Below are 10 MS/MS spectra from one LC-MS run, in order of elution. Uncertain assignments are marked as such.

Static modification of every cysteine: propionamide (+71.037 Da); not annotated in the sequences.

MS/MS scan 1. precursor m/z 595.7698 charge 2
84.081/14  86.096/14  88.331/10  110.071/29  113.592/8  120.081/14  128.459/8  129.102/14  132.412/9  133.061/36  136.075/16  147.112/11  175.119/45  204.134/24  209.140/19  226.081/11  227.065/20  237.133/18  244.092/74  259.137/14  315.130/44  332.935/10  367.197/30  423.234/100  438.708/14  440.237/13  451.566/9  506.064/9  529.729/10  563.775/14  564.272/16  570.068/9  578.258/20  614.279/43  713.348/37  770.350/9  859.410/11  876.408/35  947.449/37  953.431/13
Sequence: DQAYVCHQR (0.99)
Matched intensity: 47%
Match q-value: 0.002
Protein match: Glutamine--tRNA ligase (QARS1, Q3MHH4)
Organism: Bos taurus
Measured neutral mass: 1189.525 Da
Order taken from the database: D1-Q2, H7-Q8
Marked peaks:
175.119,y1
440.237,y3
614.279,y4
713.348,y5
876.408,y6
438.708,y6^2
947.449,y7
244.092,b2
315.130,b3
226.081,b2-18
227.065,b2-17
110.071,imm. H
136.075,imm. Y

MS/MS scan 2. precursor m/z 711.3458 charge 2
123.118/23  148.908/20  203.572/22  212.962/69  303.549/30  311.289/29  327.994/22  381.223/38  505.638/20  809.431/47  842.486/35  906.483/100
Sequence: ESGNQPPAM(+15.99)LPHK (0.90)
Matched intensity: 48%
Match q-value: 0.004
Protein match: Glutathione S-transferase kappa (GSTK1, A0AAA9TW47)
Organism: Bos taurus
Measured neutral mass: 1420.677 Da
Order taken from the database: E1-Q5, P7-L10, P11-K13
Marked peaks:
381.223,y3
809.431,y7
906.483,y8
842.486,y8-64

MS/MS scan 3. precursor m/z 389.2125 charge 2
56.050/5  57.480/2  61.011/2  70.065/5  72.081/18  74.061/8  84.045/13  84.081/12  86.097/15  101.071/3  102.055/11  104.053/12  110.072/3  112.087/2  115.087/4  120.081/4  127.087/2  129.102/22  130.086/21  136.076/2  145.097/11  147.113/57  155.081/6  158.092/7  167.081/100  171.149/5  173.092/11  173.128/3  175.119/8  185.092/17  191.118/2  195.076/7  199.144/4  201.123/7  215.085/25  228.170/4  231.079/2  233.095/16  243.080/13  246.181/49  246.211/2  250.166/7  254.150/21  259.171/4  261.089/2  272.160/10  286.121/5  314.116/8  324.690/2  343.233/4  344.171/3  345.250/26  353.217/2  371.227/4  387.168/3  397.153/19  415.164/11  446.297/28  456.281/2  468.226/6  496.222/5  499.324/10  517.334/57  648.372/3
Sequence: EMATVVK (0.99)
Matched intensity: 65%
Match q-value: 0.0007
Protein match: Aspartate aminotransferase, mitochondrial (GOT2, P12344)
Organism: Bos taurus
Measured neutral mass: 776.410 Da
Order taken from the database: none
Marked peaks:
147.113,y1
246.181,y2
345.250,y3
446.297,y4
517.334,y5
259.171,y5^2
648.372,y6
324.690,y6^2
261.089,b2
129.102,y1-18
130.086,y1-17
228.170,y2-18
499.324,y5-18
250.166,y5-18^2
243.080,b2-18
314.116,b3-18
415.164,b4-18
102.055,a1
233.095,a2
145.097,int(AT-28)
155.081,int(AT-18)
171.149,int(VV-28)
173.092,int(AT)
173.128,int(TV-28)
199.144,int(VV)
201.123,int(TV)
254.150,int(ATV-18)
272.160,int(ATV)
371.227,int(ATVV)
72.081,imm. V
74.061,imm. T
84.045,imm. E-18
84.081,imm. K-17
104.053,imm. M

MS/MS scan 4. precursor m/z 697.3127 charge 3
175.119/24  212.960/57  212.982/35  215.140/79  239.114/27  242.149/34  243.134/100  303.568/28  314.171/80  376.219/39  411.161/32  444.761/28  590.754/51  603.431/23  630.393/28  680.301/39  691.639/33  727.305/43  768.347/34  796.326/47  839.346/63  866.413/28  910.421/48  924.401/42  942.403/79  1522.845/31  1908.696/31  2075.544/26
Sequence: LEAVSHASDTHCGYGDSAAK (0.90)
Matched intensity: 62%
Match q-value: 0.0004
Protein match: Adenylyl cyclase-associated protein 1 (CAP1, Q3SYV4)
Organism: Bos taurus
Measured neutral mass: 2088.916 Da
Order taken from the database: L1-E2, S5-H6, A7-D9, T10-H11, G13-D16, S17-K20
Marked peaks:
376.219,y4
768.347,y8
942.403,y9
590.754,y11^2
727.305,y14^2
839.346,y16^2
924.401,y18^2
243.134,b2
314.171,b3
910.421,b9
215.140,a2
691.639,p-17^3
239.114,int(TH)
411.161,int(HASD)

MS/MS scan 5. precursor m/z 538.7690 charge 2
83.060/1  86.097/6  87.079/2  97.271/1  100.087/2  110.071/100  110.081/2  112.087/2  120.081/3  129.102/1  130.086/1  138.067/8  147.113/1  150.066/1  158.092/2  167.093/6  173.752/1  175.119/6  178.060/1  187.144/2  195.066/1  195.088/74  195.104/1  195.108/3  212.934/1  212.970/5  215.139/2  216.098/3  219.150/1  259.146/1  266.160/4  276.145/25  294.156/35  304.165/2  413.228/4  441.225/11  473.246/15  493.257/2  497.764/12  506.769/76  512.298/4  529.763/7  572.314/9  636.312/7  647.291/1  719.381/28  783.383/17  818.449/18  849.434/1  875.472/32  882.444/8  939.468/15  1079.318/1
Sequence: HGVFVGSAM(+15.99)R (0.99)
Matched intensity: 88%
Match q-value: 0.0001
Protein match: Phosphoenolpyruvate carboxykinase [GTP], mitochondrial (PCK2, F1MDS3)
Organism: Bos taurus
Measured neutral mass: 1075.523 Da
Order taken from the database: V5-M9
Marked peaks:
175.119,y1
636.312,y6
783.383,y7
882.444,y8
939.468,y9
195.088,b2
294.156,b3
441.225,b4
158.092,y1-17
473.246,y5-64
572.314,y6-64
719.381,y7-64
818.449,y8-64
875.472,y9-64
276.145,b3-18
167.093,a2
266.160,a3
413.228,a4
506.769,p-64^2
529.763,p-18^2
216.098,int(GSA)
304.165,int(GVF)
110.071,imm. H
112.087,imm. R-17
120.081,imm. F

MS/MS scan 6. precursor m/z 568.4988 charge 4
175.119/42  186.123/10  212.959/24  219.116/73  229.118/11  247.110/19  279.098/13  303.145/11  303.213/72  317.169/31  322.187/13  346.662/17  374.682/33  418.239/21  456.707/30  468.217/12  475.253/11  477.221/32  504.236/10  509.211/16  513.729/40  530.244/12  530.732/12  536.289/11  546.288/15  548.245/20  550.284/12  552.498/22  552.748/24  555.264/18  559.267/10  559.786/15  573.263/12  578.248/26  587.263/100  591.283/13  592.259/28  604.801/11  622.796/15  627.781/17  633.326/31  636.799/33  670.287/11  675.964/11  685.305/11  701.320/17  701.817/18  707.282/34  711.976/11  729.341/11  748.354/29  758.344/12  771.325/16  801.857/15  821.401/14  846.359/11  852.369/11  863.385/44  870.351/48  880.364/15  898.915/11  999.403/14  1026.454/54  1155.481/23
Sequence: no peptide assigned
Measured neutral mass: 2269.966 Da

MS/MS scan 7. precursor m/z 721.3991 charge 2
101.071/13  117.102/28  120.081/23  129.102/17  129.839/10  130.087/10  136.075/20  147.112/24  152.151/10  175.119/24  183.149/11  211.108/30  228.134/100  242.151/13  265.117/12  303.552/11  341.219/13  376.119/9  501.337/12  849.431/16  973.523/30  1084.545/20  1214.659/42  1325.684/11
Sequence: VQLQEDDIQLLK (0.90)
Matched intensity: 66%
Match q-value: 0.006
Protein match: EMAP like 1 (EML1, A0AAA9U1F9)
Organism: Bos taurus
Measured neutral mass: 1440.784 Da
Order taken from the database: V1-Q2, E5-I8, Q9-L11
Marked peaks:
147.112,y1
501.337,y4
973.523,y8
1214.659,y10
228.134,b2
341.219,b3
129.102,y1-18
130.087,y1-17
1084.545,y9-17
1325.684,y11-17
211.108,b2-17
242.151,int(QL)
101.071,imm. Q

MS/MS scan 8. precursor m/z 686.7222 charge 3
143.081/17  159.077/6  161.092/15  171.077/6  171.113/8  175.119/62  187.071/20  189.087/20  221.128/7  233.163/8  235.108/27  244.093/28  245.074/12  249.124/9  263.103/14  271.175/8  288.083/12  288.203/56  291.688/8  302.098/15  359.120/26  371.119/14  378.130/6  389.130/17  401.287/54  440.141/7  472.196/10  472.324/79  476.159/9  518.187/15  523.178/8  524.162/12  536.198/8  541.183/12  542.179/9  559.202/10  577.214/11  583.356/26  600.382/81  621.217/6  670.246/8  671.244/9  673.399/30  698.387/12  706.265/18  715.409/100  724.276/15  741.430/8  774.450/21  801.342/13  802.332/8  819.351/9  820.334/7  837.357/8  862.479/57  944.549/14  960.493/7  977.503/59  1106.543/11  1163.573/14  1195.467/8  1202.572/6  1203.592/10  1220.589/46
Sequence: AALQSTTLQSLGLTGGSAIIR (0.90)
Matched intensity: 27%
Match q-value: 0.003
Protein match: Tether containing UBX domain for GLUT4 (ASPSCR1, A5PK76)
Organism: Bos taurus
Measured neutral mass: 2057.145 Da
Order taken from the database: L3-L11, G12-L13, G15-S17
Marked peaks:
175.119,y1
288.203,y2
401.287,y3
472.324,y4
673.399,y7
774.450,y8
944.549,y10
143.081,b2
271.175,y2-17

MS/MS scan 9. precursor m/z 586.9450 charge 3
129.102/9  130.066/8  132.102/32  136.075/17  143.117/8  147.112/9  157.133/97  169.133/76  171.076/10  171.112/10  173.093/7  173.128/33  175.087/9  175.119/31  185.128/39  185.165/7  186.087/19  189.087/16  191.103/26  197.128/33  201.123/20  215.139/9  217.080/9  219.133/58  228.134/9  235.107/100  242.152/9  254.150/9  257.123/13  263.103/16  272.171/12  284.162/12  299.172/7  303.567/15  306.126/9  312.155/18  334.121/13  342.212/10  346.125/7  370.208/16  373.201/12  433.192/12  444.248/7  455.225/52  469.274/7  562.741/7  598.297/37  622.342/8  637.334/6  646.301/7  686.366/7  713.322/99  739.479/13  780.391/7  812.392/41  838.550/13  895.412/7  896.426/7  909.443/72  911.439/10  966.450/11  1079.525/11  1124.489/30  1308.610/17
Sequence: AISEELDHALNDMTSI (0.90)
Matched intensity: 23%
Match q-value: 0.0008
Measured neutral mass: 1757.813 Da
Order taken from the database: A1-I2, S3-H8, N11-D12, M13-T14
Marked peaks:
132.102,y1
219.133,y2
185.128,b2
895.412,b8
966.450,b9
1079.525,b10
1308.610,b12
201.123,y2-18
254.150,b3-18
157.133,a2
299.172,int(ALN)
346.125,int(SEE)
Probably co-isolated: DFPVDFFER (2+, m/z 586.27): y1 175.119, b2 263.103, y4 598.297, y5 713.322, y6 812.392, y7 909.443

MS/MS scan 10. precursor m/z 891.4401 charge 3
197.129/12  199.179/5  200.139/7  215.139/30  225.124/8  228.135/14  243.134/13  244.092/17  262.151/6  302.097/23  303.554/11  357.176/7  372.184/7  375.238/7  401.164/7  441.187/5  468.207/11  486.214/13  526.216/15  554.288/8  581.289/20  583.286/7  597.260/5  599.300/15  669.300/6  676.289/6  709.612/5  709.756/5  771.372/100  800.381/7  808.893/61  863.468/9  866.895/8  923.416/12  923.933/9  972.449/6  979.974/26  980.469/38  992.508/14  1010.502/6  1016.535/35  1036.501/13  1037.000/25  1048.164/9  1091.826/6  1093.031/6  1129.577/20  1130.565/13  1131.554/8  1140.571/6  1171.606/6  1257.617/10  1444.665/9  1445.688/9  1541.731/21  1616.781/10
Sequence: DADVQFLASALPPDTDPAFFEHLR (0.90)
Matched intensity: 26%
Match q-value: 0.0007
Measured neutral mass: 2671.298 Da
Order taken from the database: D1-D3, Q5-F6, L7-L11, P13-T15, P17-R24
Marked peaks:
1016.535,y8
1444.665,y12
771.372,y13^2
302.097,b3
401.164,b4
676.289,b6
1131.554,b11
1541.731,b15

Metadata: Derived from Bos taurus. Experimental condition: strain: German Holstein; material: kidney cortex and medulla; medium: total mixed ration, 15% crude protein. The proteins underwent trypsin digestion. Tandem mass spectra were obtained on Q Exactive HF.